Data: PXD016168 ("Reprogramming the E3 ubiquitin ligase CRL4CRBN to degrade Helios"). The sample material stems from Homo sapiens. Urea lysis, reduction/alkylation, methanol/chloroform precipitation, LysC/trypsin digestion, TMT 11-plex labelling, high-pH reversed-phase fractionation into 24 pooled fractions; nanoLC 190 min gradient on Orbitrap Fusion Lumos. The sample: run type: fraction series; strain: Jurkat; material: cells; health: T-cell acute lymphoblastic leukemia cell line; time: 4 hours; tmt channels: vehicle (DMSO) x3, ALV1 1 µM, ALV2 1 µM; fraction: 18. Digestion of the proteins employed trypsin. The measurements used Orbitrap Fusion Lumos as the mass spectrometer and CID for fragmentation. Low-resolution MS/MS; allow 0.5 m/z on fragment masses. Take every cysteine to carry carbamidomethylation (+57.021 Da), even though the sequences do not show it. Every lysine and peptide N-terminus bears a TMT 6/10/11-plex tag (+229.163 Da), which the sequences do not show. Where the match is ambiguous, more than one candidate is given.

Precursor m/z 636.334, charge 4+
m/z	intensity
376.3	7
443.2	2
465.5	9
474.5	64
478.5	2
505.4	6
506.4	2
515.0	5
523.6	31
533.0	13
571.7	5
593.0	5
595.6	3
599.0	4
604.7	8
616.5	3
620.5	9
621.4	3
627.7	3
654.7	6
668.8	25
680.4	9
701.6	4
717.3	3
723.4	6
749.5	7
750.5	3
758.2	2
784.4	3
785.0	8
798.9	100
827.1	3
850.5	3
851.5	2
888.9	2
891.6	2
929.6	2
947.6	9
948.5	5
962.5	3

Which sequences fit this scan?
SWLFQHIGHPYPTEDEK (prob. 99%)

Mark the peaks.
b11²⁺: 798.9
y6²⁺: 474.5
b9²⁺: 668.8
b11³⁺: 533.0
y3: 620.5
b15³⁺: 680.4
y6: 947.6
y6-H2O²⁺: 465.5
y1: 376.3
y4: 749.5
y2: 505.4
b6²⁺: 515.0
y6 isotope: 948.5
y10²⁺: 701.6
b3: 616.5
y5: 850.5
y3 isotope: 621.4
y4 isotope: 750.5
y11²⁺: 758.2
y2 isotope: 506.4
b5: 891.6
y5 isotope: 851.5

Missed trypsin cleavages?
There are none.

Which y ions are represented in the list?
y1, y2, y3, y4, y5, y6, y10 and y11.